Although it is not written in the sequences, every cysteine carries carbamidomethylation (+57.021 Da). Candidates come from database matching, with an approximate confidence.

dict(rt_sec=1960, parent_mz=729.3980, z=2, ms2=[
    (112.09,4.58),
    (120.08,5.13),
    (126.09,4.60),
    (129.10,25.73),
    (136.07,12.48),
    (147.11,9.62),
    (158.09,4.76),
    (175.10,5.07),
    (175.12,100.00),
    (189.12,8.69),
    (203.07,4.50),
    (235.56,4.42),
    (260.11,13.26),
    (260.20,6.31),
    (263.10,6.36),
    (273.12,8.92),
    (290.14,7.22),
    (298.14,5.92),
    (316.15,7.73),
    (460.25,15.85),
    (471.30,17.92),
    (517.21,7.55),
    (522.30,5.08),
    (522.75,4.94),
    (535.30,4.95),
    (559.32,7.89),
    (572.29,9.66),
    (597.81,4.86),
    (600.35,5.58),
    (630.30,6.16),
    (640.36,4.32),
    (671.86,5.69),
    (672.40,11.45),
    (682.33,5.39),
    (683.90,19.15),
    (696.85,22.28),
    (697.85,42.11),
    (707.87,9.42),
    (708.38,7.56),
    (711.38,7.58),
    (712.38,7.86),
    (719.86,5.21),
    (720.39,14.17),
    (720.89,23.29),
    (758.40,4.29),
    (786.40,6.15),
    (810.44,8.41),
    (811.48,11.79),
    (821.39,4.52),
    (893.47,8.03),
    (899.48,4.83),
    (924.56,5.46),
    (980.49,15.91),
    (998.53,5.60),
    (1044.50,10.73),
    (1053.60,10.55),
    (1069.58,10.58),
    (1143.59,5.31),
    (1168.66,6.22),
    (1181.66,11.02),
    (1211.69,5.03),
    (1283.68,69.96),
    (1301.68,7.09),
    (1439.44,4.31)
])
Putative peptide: VCQELRLVAVDR, 99%
Modified residues: only the fixed ones
Stretches of unproven order: V1-C2, Q3-E4
Annotated peaks:
175.12  y1
290.14  y2
460.25  y4
559.32  y5
672.40  y6
471.30  y8^2
260.11  b2
517.21  b4
630.30  b5
786.40  b6
899.48  b7
998.53  b8
1069.58  b9
535.30  b9^2
1168.66  b10
1283.68  b11
158.09  y1-NH3
273.12  y2-NH3
811.48  y7-NH3
924.56  y8-NH3
1053.60  y9-NH3
1181.66  y10-NH3
758.40  a6
720.39  precursor-H2O^2
720.89  precursor-NH3^2
112.09  R-NH3 immonium

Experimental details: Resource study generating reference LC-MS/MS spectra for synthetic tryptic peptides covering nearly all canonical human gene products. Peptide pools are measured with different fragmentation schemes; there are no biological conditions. For these spectra the fragmentation method was HCD. The peptides are synthetic standards.